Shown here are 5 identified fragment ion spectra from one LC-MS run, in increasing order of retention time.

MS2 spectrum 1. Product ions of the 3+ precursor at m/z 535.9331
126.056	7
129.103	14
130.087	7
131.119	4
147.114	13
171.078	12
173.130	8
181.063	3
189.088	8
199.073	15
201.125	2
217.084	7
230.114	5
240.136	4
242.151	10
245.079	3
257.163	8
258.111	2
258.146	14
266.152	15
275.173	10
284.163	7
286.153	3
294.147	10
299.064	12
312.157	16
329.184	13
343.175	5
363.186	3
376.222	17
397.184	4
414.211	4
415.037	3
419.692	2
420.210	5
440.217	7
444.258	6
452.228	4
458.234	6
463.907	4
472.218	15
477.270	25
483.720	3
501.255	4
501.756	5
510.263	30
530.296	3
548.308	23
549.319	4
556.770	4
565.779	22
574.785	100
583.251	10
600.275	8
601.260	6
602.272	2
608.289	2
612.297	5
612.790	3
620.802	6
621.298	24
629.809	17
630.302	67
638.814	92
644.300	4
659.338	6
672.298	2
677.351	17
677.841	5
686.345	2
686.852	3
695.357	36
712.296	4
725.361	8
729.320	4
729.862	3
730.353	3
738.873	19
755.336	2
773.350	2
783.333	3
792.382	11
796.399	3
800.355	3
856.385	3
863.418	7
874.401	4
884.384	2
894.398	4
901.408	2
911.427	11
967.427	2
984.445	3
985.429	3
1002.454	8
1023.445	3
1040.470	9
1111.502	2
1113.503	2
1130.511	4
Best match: ESLQERADEATTQK (99%)
Ion assignments:
129.103	y1-H2O
130.087	y1-NH3
147.114	y1
173.130	int SL-CO
189.088	a2
199.073	b2-H2O
201.125	int SL
217.084	b2
230.114	int TQ
242.151	int LQ
245.079	int DE
257.163	y2-H2O
258.111	int QE
258.146	y2-NH3
275.173	y2
286.153	int ER
312.157	b3-H2O
329.184	int SLQ
343.175	int RAD
363.186	b6-H2O(2+)
376.222	y3
414.211	int QER
440.217	b4-H2O
463.907	y12(3+)
472.218	int ERAD
477.270	y4
501.255	y9-H2O(2+)
510.263	y9(2+)
530.296	y5-H2O
548.308	y5
565.779	y10-H2O(2+)
574.785	y10(2+)
629.809	y11-H2O(2+)
630.302	y11-NH3(2+)
638.814	y11(2+)
659.338	y6-H2O
677.351	y6
686.345	y12-H2O(2+)
686.852	y12-H2O(2+) 13C
695.357	y12(2+)
725.361	b6-H2O
729.862	y13-H2O(2+)
730.353	y13-NH3(2+)
738.873	y13(2+)
792.382	y7
796.399	b7-H2O
863.418	y8
911.427	b8-H2O
1040.470	b9-H2O
1111.502	b10-H2O

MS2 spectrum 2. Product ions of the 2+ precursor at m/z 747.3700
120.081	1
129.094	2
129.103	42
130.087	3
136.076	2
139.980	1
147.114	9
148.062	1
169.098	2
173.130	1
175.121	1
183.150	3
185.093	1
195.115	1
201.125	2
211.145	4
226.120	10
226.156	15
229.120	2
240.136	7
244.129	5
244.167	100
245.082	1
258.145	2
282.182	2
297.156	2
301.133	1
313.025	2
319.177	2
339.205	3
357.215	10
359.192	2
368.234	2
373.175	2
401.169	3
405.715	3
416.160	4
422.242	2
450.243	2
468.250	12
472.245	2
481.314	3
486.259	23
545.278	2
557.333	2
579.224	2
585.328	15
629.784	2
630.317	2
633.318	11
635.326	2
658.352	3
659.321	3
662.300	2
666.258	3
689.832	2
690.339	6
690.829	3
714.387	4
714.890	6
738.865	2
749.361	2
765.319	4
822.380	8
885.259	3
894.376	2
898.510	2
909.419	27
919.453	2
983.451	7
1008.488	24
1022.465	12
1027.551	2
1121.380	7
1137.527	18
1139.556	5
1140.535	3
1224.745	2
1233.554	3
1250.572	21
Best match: LDKEVSYNWDPK (99%)
Ion assignments:
129.103	y1-H2O
130.087	y1-NH3
136.076	imm(Y)
147.114	y1
201.125	a2
226.156	y2-H2O
229.120	b2
240.136	int KE-H2O
244.129	int DK
244.167	y2
258.145	int KE
301.133	int NW
339.205	b3-H2O
357.215	b3
359.192	y3
373.175	int DKE
416.160	int NWD
468.250	b4-H2O
472.245	int DKEV
486.259	b4
545.278	y4
557.333	a5
579.224	int YNWD
585.328	b5
633.318	y10(2+)
659.321	y5
690.829	y11(2+)
738.865	precursor-NH3(2+)
822.380	y6
909.419	y7
1008.488	y8
1137.527	y9
1233.554	b10-NH3
1250.572	b10

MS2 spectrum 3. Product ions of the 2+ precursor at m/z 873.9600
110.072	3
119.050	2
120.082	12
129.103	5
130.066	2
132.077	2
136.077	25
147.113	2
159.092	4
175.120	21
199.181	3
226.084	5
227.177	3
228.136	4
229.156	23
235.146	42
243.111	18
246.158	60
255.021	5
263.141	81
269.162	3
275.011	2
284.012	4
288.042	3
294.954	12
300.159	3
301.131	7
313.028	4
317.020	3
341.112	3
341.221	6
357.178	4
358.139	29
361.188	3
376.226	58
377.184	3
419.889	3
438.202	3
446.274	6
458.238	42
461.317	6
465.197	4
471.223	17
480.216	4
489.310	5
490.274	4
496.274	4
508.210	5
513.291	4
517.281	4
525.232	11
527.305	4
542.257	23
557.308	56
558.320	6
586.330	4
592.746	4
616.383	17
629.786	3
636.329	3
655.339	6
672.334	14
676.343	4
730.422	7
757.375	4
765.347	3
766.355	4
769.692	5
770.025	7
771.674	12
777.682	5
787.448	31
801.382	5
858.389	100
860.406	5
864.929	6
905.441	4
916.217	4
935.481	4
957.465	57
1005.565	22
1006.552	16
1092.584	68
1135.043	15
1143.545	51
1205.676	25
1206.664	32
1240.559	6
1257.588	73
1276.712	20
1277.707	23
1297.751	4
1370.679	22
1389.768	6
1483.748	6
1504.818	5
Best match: NQDLAISFAGNGLSALR (90%)
Ion assignments:
120.082	imm(F)
175.120	y1
226.084	b2-NH3
243.111	b2
300.159	int DLA
341.112	b3-NH3
357.178	int QDL
358.139	b3
446.274	y4
471.223	b4
525.232	b5-NH3
542.257	b5
616.383	y6
655.339	b6
730.422	y7
787.448	y8
1005.565	y10
1092.584	y11
1205.676	y12
1276.712	y13
1277.707	y13 13C
1370.679	b14-H2O
1504.818	y15

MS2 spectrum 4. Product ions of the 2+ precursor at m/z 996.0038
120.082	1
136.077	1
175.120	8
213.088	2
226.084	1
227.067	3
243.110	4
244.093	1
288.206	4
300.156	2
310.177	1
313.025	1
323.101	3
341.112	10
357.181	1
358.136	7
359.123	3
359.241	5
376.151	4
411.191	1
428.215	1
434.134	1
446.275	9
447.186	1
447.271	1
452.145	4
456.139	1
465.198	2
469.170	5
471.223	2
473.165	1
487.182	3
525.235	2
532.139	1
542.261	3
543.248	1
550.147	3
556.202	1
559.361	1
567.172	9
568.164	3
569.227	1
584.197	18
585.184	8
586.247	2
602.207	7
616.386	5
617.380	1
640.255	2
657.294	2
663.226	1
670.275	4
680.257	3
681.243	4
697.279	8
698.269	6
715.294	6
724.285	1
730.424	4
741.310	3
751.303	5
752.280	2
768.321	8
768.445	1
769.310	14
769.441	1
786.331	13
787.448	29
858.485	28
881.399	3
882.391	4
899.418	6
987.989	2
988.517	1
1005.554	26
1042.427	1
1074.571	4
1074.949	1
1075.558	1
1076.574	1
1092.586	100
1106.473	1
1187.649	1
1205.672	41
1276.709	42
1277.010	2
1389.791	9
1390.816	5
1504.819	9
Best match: EDNQDLAISFAGNGLSALR (98%)
Ion assignments:
120.082	imm(F)
175.120	y1
227.067	b2-H2O
243.110	int NQ
244.093	int QD
288.206	y2
300.156	int DLA
341.112	b3-H2O
357.181	int QDL
358.136	int DNQ
359.123	b3
359.241	y3
428.215	int QDLA
446.275	y4
469.170	b4-H2O
471.223	int NQDL
473.165	int DNQD
487.182	b4
559.361	y5
584.197	b5-H2O
585.184	b5-NH3
602.207	b5
616.386	y6
697.279	b6-H2O
698.269	b6-NH3
715.294	b6
730.424	y7
768.321	b7-H2O
769.310	b7-NH3
769.441	y8-H2O
786.331	b7
787.448	y8
858.485	y9
881.399	b8-H2O
882.391	b8-NH3
899.418	b8
1005.554	y10
1074.571	y11-H2O
1075.558	y11-NH3
1092.586	y11
1205.672	y12
1276.709	y13
1389.791	y14
1504.819	y15

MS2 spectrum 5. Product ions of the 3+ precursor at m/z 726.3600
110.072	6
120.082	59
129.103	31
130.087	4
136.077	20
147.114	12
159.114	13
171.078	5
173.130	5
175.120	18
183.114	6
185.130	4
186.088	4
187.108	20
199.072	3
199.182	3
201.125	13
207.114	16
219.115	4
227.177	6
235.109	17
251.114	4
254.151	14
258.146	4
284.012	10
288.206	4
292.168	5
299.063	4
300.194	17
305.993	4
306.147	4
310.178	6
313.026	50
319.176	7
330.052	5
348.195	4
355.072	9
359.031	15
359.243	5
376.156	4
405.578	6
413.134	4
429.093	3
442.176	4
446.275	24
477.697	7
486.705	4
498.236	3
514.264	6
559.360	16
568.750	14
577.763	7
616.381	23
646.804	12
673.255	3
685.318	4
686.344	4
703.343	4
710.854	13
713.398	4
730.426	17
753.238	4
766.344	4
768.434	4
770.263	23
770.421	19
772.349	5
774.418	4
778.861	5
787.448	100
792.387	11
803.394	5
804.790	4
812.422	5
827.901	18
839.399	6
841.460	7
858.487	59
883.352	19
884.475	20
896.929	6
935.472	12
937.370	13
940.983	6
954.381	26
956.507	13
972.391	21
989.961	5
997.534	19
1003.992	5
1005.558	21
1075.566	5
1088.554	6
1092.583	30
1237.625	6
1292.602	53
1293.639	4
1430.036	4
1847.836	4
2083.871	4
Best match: (+42.01)-SGEDNQDLAISFAGNGLSALR (99%)
Ion assignments:
120.082	imm(F)
173.130	int IS-CO
175.120	y1
183.114	int IS-H2O
185.130	int LA
201.125	int IS
207.114	int SF-CO
219.115	int FA
235.109	int SF
258.146	int GLS
288.206	y2
306.147	int SFA
348.195	int ISF
359.243	y3
413.134	b4-H2O
446.275	y4
559.360	y5
616.381	y6
673.255	b6
713.398	y7-NH3
730.426	y7
770.263	b7-H2O
770.421	y8-NH3
787.448	y8
841.460	y9-NH3
858.487	y9
883.352	b8-H2O
954.381	b9-H2O
972.391	b9
1005.558	y10
1075.566	y11-NH3
1092.583	y11

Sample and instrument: Sample from Homo sapiens. Fragmentation by HCD.